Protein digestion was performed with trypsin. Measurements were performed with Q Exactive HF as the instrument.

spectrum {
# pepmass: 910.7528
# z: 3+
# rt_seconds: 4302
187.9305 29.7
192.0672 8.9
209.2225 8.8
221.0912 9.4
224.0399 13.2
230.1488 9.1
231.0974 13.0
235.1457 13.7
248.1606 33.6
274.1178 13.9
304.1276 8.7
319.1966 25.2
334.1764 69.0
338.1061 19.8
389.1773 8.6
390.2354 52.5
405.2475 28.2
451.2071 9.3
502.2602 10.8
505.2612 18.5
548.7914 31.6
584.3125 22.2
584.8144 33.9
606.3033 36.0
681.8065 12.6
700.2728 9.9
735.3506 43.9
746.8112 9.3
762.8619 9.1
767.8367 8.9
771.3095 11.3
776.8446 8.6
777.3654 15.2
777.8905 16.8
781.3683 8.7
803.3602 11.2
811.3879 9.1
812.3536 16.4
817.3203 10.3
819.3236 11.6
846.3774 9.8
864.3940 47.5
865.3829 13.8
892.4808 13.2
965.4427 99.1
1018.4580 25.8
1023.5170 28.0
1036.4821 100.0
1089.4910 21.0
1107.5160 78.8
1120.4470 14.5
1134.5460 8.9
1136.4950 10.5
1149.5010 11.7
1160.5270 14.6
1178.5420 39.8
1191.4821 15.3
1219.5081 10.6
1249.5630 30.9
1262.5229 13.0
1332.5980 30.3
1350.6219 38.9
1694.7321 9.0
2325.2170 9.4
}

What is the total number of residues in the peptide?
Residues: 25.

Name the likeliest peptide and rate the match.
{"LGYVSVDRDEDTW(ox)AAATEETDAATK": "90%"}

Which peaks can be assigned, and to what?
248.16 (y2) | 319.20 (y3) | 390.24 (y4) | 505.26 (y5) | 606.30 (y6) | 735.35 (y7) | 864.39 (y8) | 965.44 (y9) | 1036.48 (y10) | 1107.52 (y11) | 1178.54 (y12) | 1149.50 (y21^2+) | 334.18 (b3) | 1134.55 (b10) | 1249.56 (b11) | 1350.62 (b12) | 776.84 (b13^2+) | 812.35 (b14^2+) | 230.15 (y2-H2O) | 846.38 (y8-H2O) | 1018.46 (y10-H2O) | 1089.49 (y11-H2O) | 1160.53 (y12-H2O) | 681.81 (y13-H2O^2+) | 502.26 (b5-H2O) | 1332.60 (b12-H2O) | 767.84 (b13-H2O^2+) | 803.36 (b14-H2O^2+) | 221.09 (internal GY) | 231.10 (internal TE) | 274.12 (internal W(ox)A) | 304.13 (internal TW(ox))

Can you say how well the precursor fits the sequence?
Against the calculated m/z of 910.7507, the error is +2.3 ppm.

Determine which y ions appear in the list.
y2, y3, y4, y5, y6, y7, y8, y9, y10, y11, y12 and y21.